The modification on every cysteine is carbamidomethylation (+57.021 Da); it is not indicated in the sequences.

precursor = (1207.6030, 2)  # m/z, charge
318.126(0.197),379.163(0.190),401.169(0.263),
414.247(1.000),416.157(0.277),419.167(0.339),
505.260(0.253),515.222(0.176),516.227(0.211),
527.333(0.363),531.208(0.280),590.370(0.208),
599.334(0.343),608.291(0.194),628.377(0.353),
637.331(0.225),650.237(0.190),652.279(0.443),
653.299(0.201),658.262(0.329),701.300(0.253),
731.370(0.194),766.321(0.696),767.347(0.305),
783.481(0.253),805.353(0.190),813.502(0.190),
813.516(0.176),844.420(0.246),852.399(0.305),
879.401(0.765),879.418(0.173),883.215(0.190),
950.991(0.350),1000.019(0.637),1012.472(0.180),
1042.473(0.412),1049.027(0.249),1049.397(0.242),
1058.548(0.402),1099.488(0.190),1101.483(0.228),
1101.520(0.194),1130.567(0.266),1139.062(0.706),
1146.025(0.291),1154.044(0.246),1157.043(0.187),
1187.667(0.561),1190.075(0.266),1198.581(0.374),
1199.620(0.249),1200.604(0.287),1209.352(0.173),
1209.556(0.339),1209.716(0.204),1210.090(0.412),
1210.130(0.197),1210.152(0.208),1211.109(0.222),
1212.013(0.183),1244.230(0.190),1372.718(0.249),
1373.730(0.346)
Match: HYDVHNLYGWSETLATLPAAR
Match probability: 50%
Runners-up: HYDVHNLYGWSETIATLPAAR (confidence 50%)
Measured neutral mass: 2413.191 Da
Assigned peaks, taking the likeliest candidate: 318.126 -> int(SET) | 414.247 -> y4 | 416.157 -> b3 | 515.222 -> b4 | 527.333 -> y5 | 628.377 -> y6 | 652.279 -> b5 | 766.321 -> b6 | 879.418 -> b7 | 1000.019 -> y18(2+) | 1042.473 -> b8 | 1049.027 -> y19-NH3(2+) | 1099.488 -> b9 | 1130.567 -> y20-NH3(2+) | 1139.062 -> y20(2+) | 1198.581 -> prec-H2O(2+) | 1372.718 -> y13 | 1373.730 -> y13+i

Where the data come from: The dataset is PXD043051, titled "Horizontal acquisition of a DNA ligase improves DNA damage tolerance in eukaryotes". Material from Adineta vaga was analysed. Sample details: material: whole animal soluble protein extract. Digested with trypsin. Instrument of acquisition: timsTOF Pro.